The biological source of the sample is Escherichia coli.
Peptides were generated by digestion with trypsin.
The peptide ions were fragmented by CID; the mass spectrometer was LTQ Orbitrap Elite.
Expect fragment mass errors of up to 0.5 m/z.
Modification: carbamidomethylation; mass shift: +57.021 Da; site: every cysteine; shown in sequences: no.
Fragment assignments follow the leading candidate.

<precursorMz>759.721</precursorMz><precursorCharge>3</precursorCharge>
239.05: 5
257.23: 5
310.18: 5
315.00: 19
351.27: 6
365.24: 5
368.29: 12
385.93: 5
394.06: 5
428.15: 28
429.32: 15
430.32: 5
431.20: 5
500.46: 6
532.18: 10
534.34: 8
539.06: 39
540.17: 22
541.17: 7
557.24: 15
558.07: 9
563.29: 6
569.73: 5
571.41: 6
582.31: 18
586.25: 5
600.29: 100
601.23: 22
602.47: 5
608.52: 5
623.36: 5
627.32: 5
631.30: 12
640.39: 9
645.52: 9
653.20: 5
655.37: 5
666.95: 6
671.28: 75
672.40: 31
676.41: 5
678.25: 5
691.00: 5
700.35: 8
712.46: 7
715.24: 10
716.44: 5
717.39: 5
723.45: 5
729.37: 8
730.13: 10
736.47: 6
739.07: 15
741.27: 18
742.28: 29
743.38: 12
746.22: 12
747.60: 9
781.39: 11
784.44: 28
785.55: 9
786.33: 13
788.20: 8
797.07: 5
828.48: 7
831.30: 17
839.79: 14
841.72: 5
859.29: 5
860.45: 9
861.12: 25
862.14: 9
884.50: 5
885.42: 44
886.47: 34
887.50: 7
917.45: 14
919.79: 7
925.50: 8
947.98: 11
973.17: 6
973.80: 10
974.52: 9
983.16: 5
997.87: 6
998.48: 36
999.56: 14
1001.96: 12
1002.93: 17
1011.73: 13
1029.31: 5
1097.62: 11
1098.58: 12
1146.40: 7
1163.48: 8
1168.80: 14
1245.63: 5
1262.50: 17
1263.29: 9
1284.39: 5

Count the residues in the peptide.
Peptide length = 22 residues.

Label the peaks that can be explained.
y3 315.00, y4 428.15, y6 600.29, y7 671.28, y8 784.44, y9 885.42, y10 998.48, y11 1097.62, y16^2+ 781.39, y17^2+ 861.12, b5 557.24, b12^2+ 640.39, b14^2+ 747.60, b16^2+ 839.79, b18^2+ 925.50, y20-H2O^2+ 1001.96, b2-H2O 239.05, b5-H2O 539.06, b12-H2O^2+ 631.30, y6 13C 601.23, y7 13C 672.40, y8 13C 785.55, y10 13C 999.56

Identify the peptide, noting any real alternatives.
QQQGDCPTGHAVITLAGDLPAK
How sure: 99%

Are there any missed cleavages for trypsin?
Missed cleavages: none.

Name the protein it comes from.
O-acetyl-ADP-ribose deacetylase (ymdB, P0A8D8), residues 55 to 76.

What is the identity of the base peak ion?
At m/z 600.29: y6, corresponding to the last 6 residues (GDLPAK), charge 1+.